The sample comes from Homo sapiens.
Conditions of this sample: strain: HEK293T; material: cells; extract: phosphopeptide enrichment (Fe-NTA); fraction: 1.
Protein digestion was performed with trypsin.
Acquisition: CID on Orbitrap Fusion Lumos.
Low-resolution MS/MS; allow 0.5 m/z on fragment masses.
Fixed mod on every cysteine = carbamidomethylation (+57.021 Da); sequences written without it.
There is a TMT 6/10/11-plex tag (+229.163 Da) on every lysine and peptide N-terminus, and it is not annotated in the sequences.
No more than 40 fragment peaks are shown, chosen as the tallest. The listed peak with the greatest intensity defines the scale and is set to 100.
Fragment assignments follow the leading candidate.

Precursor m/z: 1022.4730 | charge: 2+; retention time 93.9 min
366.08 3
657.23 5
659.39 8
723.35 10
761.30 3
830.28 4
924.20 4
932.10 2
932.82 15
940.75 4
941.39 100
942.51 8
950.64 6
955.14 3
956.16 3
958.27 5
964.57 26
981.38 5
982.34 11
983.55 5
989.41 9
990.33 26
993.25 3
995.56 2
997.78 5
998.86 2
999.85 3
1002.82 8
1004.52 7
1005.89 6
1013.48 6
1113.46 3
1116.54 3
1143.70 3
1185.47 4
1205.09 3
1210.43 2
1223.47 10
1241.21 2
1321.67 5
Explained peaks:
723.35	y4
761.30	b5
830.28	b6-H3PO4
1013.48	precursor-H2O++
1116.54	y7
1185.47	y8-H3PO4
1223.47	b9-H3PO4
1321.67	b9
Ranking:
1) NNMTAS[Phospho]MFDLSM[Oxidation]K (85%)
2) NNMT[Phospho]ASMFDLSM[Oxidation]K (5%)
Localization is not certain.
Modifications: phosphorylation on S6 and oxidation on M12
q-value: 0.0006
Measured neutral mass: 2042.931 Da